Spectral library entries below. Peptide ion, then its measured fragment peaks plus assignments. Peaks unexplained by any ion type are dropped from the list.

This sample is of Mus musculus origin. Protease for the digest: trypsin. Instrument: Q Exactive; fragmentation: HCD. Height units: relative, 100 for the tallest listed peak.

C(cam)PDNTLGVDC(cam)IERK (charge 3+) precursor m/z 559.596
130.086 25 y1-NH3
133.043 69 a1
147.113 39 y1
230.097 13 a2
272.124 13 int(GVD)
303.214 42 y2
327.131 22 int(PDN)
353.189 16 y5²⁺
428.178 13 int(PDNT)
432.258 46 y3
487.162 16 b4
545.346 42 y4
570.198 31 b5-H2O
571.189 16 b5-NH3
588.209 51 b5
705.370 63 y5
740.302 19 b7-H2O
741.284 28 b7-NH3
758.320 27 b7
802.385 14 y6-H2O
820.396 100 y6
919.471 21 y7
976.488 77 y8
1089.574 12 y9
Confidence in the match: firm